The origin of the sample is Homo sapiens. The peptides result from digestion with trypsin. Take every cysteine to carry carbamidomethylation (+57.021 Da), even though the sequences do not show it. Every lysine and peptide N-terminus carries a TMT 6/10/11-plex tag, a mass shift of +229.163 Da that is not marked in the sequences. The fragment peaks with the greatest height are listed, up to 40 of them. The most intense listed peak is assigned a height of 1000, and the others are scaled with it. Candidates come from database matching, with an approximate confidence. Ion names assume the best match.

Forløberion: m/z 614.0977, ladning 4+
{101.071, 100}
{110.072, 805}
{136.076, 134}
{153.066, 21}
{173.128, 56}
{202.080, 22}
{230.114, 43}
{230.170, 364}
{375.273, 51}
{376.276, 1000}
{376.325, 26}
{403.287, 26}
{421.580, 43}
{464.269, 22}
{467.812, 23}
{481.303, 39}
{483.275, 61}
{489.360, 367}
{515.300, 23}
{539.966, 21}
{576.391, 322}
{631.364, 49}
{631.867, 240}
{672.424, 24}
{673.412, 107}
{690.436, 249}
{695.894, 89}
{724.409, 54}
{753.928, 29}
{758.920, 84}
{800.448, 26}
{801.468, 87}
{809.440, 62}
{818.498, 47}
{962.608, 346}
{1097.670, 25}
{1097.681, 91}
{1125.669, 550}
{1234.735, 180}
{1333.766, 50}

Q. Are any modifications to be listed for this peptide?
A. Negative.

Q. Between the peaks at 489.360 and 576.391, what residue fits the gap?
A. The distance between the peaks is 87.031, which fits the residue mass of serine (S), 87.032.

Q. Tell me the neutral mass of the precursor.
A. Taking the proton mass 1.00728 off the m/z and then multiplying by 4 gives 2452.362 Da.

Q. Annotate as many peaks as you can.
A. y1 at 376.276, y2 at 489.360, y3 at 576.391, y4 at 690.436, y5 at 818.498, b4 at 962.608, b5 at 1125.669, b6^2 at 631.867, b6^3 at 421.580, b7 at 1333.766, b8^2 at 695.894, b8^3 at 464.269, b9^2 at 724.409, b9^3 at 483.275, y4-H2O at 672.424, y4-NH3 at 673.412, y5-NH3 at 801.468, b10-H2O^2 at 758.920, b11-H2O^2 at 809.440, a5 at 1097.681, int(NS) at 202.080, int(TQ) at 230.114, imm(Q) at 101.071, imm(H) at 110.072, imm(Y) at 136.076, intact tag at 230.170

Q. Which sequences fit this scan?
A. FKVEYHAGGSTQNSIK - 99%

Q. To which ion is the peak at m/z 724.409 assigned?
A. You are looking at b9^2 at m/z 724.409, which corresponds to the first 9 residues (FKVEYHAGG), charge 2+.

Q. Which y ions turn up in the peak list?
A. y1, y2, y3, y4 and y5.